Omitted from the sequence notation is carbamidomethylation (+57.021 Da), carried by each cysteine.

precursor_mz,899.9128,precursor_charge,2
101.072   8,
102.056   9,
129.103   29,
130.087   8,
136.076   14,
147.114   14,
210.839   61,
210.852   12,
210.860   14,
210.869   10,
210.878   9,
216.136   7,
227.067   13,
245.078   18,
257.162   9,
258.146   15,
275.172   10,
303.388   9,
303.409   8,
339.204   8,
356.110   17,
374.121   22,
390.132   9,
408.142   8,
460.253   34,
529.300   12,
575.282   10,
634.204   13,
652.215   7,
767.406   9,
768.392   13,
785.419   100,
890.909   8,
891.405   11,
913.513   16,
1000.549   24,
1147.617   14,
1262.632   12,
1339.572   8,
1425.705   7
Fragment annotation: 101.072 = imm. Q, 102.056 = a1, 129.103 = y1-H2O, 130.087 = y1-NH3, 136.076 = imm. Y, 147.114 = y1, 216.136 = internal SK, 227.067 = b2-H2O, 245.078 = b2, 257.162 = y2-H2O, 258.146 = y2-NH3, 275.172 = y2, 356.110 = b3-H2O, 374.121 = b3, 390.132 = internal DEY-H2O, 408.142 = internal DEY, 460.253 = y4, 575.282 = y5, 634.204 = b5-H2O, 652.215 = b5, 767.406 = y7-H2O, 768.392 = y7-NH3, 785.419 = y7, 890.909 = precursor-H2O^2, 891.405 = precursor-NH3^2, 913.513 = y8, 1000.549 = y9, 1147.617 = y10, 1262.632 = y11, 1339.572 = b11, 1425.705 = y12
Match: EDEYDFSKPLDGQQK
Confidence in the match: confident
Not ruled out: n/a
Calculated mass: 1797.8057 Da
Cleavages seen: 11 of 14
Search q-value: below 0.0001
Source protein: Succinate dehydrogenase [ubiquinone] flavoprotein subunit, mitochondrial (SdhA, Q94523)
Position in protein: 599-613
Species: Drosophila melanogaster
Neutral mass: 1797.811 Da

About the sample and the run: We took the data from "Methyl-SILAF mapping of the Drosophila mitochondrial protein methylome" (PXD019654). The sample derives from Drosophila melanogaster. The digest was prepared with trypsin. These are HCD spectra.